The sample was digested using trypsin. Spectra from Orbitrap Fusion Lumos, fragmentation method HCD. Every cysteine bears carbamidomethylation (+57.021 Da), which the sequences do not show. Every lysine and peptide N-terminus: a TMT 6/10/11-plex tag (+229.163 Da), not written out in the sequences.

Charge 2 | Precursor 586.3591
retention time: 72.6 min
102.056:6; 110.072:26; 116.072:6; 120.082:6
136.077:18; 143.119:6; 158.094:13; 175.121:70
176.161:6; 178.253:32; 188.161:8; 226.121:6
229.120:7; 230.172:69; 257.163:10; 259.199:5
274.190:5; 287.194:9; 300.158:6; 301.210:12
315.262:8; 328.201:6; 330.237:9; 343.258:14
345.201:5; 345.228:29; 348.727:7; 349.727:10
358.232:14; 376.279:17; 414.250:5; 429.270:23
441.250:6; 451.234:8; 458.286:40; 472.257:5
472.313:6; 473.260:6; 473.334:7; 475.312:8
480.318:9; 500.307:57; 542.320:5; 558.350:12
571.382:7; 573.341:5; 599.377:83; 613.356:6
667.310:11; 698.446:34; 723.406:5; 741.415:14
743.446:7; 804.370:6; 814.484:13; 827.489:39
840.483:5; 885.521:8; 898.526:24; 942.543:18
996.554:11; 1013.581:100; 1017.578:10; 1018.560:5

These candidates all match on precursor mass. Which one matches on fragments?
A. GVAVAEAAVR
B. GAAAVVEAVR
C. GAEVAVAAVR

B. For the b and y ions, the match counts are 7 for A, 15 for B and 9 for C.

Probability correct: 0.99
Assignments: y1 175.12, y2 274.19, y3 345.23, y5 573.34, y7 743.45, y8 814.48, y9 885.52, b1 287.19, b2 358.23, b3 429.27, b4 500.31, b5 599.38, b6 698.45, b7 827.49, b8 898.53, y1-NH3 158.09, y2-NH3 257.16, y3-NH3 328.20, a1 259.20, a2 330.24, a4 472.31, a5 571.38, int(VE) 229.12, int(VEA) 300.16, imm(E) 102.06, cleaved tag 230.17